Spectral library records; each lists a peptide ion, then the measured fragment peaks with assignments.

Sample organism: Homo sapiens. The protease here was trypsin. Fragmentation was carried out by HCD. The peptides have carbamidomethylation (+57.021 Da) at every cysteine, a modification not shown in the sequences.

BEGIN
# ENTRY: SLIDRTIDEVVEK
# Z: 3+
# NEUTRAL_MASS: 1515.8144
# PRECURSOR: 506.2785
m/z,I,ion
658.856,100,y11 2+
173.128,96,a2
675.367,39,
604.329,33,
201.123,30,b2
243.134,26,
159.091,26,
602.313,24,y10 2+
942.487,23,
147.113,23,y1
533.292,22,
843.417,20,
1041.556,17,
258.144,16,y2-H2O
200.139,15,
603.326,15,y5
227.102,14,
714.362,14,
276.155,14,y2
357.176,14,
375.222,14,y3
643.412,14,
228.134,14,
746.405,13,
265.154,13,
462.255,12,
1170.591,11,
246.181,11,
215.139,11,int. TI
718.361,11,y6
229.118,11,int. ID
199.180,10,int. LI-CO
721.394,10,
715.381,10,
261.161,10,
719.340,9,
227.175,9,int. LI
413.181,9,
233.165,9,
544.799,8,y9 2+
END
Estimated confidence: very strong

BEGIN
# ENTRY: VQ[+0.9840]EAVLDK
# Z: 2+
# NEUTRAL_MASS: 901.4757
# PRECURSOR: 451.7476
m/z,I,ion
201.125,100,a2
674.377,89,y6
375.227,59,y3
229.120,53,b2
803.419,52,y7
262.142,50,y2
545.333,34,y5
300.157,23,int. EAV
474.295,22,y4
147.114,18,y1
656.366,18,y6-H2O
201.089,17,int. EA
785.407,16,y7-H2O
330.132,13,int. Q[+0.9840]EA
429.201,13,b4
129.104,12,y1-H2O
183.114,11,
411.190,10,b4-H2O
383.195,9,
282.147,8,int. EAV-H2O
130.087,8,y1-NH3
312.122,8,int. Q[+0.9840]EA-H2O
687.358,7,
328.190,6,int. VLD
241.084,6,int. Q[+0.9840]E-H2O
259.095,6,int. Q[+0.9840]E
244.132,5,y2-H2O
686.351,5,
358.165,5,b3
171.114,5,int. AV
254.152,5,
187.145,5,
399.227,4,int. AVLD
226.121,4,
528.273,4,b5
110.073,4,
143.119,3,int. AV-CO
572.326,3,
767.398,3,
401.208,3,a4
END
Estimated confidence: very strong

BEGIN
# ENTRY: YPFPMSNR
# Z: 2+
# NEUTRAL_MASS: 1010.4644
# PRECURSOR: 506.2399
m/z,I,ion
604.289,100,y5
217.134,39,int. PF-CO
136.076,35,imm Y
751.357,33,y6
120.081,28,imm F
302.648,24,y5 2+
233.129,22,a2
261.124,20,b2
245.129,14,int. PF
828.425,13,
175.120,12,y1
848.410,12,y7
376.192,8,y3
587.264,6,y5-NH3
186.088,6,
552.316,6,
681.360,6,
169.061,4,
318.124,4,
158.093,3,y1-NH3
490.208,3,y4-NH3
734.328,3,y6-NH3
129.066,3,
201.105,3,int. PM-CO
489.227,3,y4-H2O
147.045,2,
424.712,2,y7 2+
408.192,2,b3
733.346,2,y6-H2O
173.128,2,
119.049,2,
272.134,2,y2-NH3
152.034,2,
129.102,2,
359.167,2,y3-NH3
229.101,2,int. PM
112.087,2,imm R-NH3
463.208,1,
159.092,1,
288.204,1,
END
Estimated confidence: very strong

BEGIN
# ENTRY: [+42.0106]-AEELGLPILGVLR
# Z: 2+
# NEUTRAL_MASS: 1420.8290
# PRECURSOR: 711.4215
m/z,I,ion
243.098,100,b2
767.516,70,y7
1179.750,65,y11
937.623,21,y9
1050.707,16,y10
453.199,12,
175.120,11,y1
1308.795,10,y12
225.088,9,b2-H2O
1060.693,8,
747.332,8,
183.150,7,int. LP-CO
540.268,7,
241.119,7,
1189.737,7,
557.377,6,y5
444.295,6,y4
384.262,6,y7 2+
372.140,5,b3
213.124,5,
370.162,5,
880.604,5,y8
885.555,5,
396.179,5,
666.901,4,
211.145,4,int. LP
1161.751,4,
772.476,4,
908.413,4,
201.088,4,
561.301,4,
114.056,4,b1
172.061,4,
744.442,4,
655.330,4,b6
129.103,4,
779.372,4,
577.227,4,
947.608,4,
670.465,3,y6
END
Estimated confidence: very strong

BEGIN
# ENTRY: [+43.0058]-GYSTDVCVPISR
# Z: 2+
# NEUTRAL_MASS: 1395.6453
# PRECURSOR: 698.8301
m/z,I,ion
136.076,100,imm Y
472.288,89,y4
731.387,66,y6
129.103,39,
945.482,36,y8
830.458,33,y7
264.098,29,b2
1046.529,22,y9
175.119,22,y1
571.359,19,y5
333.119,16,b3-H2O
1133.561,16,y10
907.489,16,
120.081,15,
147.113,14,
351.131,14,b3
455.261,12,y4-NH3
1097.557,12,
434.166,11,b4-H2O
549.193,11,b5-H2O
110.072,11,
567.205,11,b5
193.098,10,
416.157,10,
1141.597,9,
240.134,9,
171.077,8,
262.152,8,y2
304.115,7,int. STD
286.104,7,int. STD-H2O
130.087,7,
173.129,7,
239.095,6,
236.103,6,a2
467.176,6,int. YSTD
143.118,6,
290.114,6,
159.092,6,
994.518,6,
183.149,6,
END
Estimated confidence: very strong